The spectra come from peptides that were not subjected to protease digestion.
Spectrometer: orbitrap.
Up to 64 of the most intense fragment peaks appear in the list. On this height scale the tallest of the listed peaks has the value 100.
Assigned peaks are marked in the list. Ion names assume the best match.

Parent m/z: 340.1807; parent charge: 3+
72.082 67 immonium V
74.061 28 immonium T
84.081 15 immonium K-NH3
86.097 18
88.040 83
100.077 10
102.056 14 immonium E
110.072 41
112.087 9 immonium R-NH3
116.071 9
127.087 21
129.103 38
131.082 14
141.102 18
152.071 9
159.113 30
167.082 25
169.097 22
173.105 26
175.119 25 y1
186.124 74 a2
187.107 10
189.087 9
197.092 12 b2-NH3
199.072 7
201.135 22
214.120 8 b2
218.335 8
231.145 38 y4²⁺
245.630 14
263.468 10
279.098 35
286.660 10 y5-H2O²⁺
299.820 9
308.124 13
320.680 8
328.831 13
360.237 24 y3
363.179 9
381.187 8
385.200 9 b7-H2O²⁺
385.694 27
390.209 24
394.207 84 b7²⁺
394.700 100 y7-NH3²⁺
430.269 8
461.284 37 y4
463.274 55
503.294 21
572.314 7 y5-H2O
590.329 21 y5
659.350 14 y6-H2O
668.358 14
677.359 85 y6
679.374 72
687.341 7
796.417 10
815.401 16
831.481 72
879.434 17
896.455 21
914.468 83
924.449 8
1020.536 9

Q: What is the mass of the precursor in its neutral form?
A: Mass (neutral) 1017.520 Da, computed as (m/z − 1.00728) × 3.

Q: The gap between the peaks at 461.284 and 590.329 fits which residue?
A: The gap is 129.045, which matches glutamate (E), residue mass 129.043.

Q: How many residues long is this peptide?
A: Residues: 9.

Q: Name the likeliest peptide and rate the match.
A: NVQSETKGR
Certainty: very high, 99%

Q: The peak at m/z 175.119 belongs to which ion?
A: The identity of the m/z 175.119 peak is y1: the last residue (R), charge 1+.

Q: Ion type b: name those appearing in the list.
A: b2 and b7.

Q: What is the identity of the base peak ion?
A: That peak, m/z 394.700, is y7-NH3²⁺: the last 7 residues (QSETKGR), charge 2+ after loss of ammonia.